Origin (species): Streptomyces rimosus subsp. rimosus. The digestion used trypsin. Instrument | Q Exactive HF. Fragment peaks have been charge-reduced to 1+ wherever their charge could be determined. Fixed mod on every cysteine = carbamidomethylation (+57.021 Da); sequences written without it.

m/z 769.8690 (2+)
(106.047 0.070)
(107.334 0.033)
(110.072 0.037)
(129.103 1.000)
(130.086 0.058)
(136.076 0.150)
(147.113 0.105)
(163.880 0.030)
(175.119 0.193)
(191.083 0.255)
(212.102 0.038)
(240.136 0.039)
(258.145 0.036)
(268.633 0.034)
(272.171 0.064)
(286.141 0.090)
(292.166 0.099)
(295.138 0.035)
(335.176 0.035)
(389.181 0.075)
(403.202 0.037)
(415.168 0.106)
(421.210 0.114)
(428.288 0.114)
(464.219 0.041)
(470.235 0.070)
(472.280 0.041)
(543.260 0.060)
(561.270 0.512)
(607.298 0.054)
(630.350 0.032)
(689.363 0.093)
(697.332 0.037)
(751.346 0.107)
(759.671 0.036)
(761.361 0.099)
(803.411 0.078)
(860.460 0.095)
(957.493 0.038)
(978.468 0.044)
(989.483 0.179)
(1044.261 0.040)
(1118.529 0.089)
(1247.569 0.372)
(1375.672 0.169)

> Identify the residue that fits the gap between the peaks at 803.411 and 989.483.
With a residue mass of 186.079, tryptophan (W) matches the gap of 186.072.

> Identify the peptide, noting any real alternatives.
1) YKEEWNKPGMEK (0.99)

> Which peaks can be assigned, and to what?
y1 at 147.113 | y4 at 464.219 | y5 at 561.270 | y6 at 689.363 | y7 at 803.411 | y8 at 989.483 | y9 at 1118.529 | y10 at 1247.569 | y11 at 1375.672 | b2 at 292.166 | b3 at 421.210 | b7 at 978.468 | y1-H2O at 129.103 | y1-NH3 at 130.086 | y2-H2O at 258.145 | y3-H2O at 389.181 | y5-H2O at 543.260 | b3-H2O at 403.202 | precursor-NH3^2 at 761.361 | internal PGME at 415.168 | imm(Y) at 136.076

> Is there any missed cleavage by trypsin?
The number of missed sites is 1: after K2.

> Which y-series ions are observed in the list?
y1, y4, y5, y6, y7, y8, y9, y10 and y11.

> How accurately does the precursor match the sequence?
m/z calculated: 769.8690. Resulting error: 0.0 ppm.